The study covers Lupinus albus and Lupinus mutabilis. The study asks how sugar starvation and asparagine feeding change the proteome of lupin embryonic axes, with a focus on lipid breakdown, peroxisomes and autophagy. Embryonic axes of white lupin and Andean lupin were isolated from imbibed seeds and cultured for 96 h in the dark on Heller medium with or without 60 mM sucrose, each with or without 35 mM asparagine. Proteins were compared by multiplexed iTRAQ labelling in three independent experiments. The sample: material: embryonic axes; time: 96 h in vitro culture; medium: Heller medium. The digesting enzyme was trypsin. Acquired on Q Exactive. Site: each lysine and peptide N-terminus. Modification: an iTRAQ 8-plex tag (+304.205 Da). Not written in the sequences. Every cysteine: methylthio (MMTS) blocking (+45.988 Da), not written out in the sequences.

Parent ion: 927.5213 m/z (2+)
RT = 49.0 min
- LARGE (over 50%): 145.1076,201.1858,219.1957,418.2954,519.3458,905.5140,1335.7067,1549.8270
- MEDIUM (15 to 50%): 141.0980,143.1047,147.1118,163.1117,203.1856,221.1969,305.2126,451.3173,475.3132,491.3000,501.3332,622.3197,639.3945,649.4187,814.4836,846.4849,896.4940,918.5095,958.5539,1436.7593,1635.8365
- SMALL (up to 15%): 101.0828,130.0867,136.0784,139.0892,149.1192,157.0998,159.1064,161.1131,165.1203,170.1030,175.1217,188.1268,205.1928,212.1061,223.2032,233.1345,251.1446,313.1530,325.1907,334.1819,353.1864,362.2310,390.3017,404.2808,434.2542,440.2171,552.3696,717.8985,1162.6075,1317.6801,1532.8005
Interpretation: LTPNLDEQSTK (secure, 98%)
Mods: only the fixed ones; Molecular formula: C66[13C]14H136N20[15N]2O27; Calculated mass: 1853.0356 Da; Error: -4.1 ppm; Share of listed intensity explained: 37%; Cleavages seen: 6 of 10; Precursor neutral mass: 1853.028 Da
Assigned peaks:
418.2954	b1
1335.7067	y9
519.3458	b2
451.3173	y1
918.5095	p-H2O^2
305.2126	intact tag
1436.7593	y10
501.3332	b2-H2O
896.4940	y5
958.5539	b6
639.3945	y3
390.3017	a1
552.3696	y2
1317.6801	y9-H2O
440.2171	int PNLD
313.1530	int TPN